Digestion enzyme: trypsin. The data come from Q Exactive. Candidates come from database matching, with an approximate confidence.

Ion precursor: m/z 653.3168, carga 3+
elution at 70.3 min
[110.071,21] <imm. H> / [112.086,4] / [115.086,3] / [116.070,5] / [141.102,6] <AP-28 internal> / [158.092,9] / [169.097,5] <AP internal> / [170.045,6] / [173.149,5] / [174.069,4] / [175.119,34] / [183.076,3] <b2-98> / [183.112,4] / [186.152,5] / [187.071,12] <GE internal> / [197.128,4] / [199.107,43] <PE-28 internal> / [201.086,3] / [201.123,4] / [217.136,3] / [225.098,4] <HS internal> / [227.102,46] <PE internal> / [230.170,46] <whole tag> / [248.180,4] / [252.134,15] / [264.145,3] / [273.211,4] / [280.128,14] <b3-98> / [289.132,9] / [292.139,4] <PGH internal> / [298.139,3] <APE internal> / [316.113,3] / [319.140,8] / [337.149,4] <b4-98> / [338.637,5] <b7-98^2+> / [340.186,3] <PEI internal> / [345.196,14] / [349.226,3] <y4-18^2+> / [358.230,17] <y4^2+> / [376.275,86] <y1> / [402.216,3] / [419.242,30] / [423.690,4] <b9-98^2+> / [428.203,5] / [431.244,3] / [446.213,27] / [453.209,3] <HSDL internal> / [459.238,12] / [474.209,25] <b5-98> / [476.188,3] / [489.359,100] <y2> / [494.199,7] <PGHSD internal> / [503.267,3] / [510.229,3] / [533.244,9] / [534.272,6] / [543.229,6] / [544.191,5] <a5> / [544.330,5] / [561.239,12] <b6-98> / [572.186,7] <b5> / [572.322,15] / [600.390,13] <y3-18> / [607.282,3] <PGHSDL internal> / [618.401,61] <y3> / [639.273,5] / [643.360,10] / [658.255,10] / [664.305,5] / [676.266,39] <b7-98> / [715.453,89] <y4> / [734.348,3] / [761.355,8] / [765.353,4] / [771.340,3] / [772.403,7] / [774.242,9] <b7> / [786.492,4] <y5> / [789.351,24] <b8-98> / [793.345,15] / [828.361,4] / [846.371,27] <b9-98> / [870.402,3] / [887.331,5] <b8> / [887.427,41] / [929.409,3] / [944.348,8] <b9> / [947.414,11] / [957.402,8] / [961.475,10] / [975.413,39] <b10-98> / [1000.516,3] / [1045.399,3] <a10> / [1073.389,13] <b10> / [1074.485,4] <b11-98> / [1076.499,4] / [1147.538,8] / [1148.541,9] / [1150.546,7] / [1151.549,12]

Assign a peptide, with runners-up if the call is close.
[Acetyl]-AS[Phospho]PGHSDLGEVAPEIK[TMT6plex] (90%)
Probably mixed in: [TMT6plex]-DNLAEDIMR/2 at m/z 653.34, with y1 175.119, y3 419.242, b2 459.238, y4 534.272, b3 572.322, b4 643.360, y6 734.348, b5 772.403, b6 887.427, y8 961.475, b7 1000.516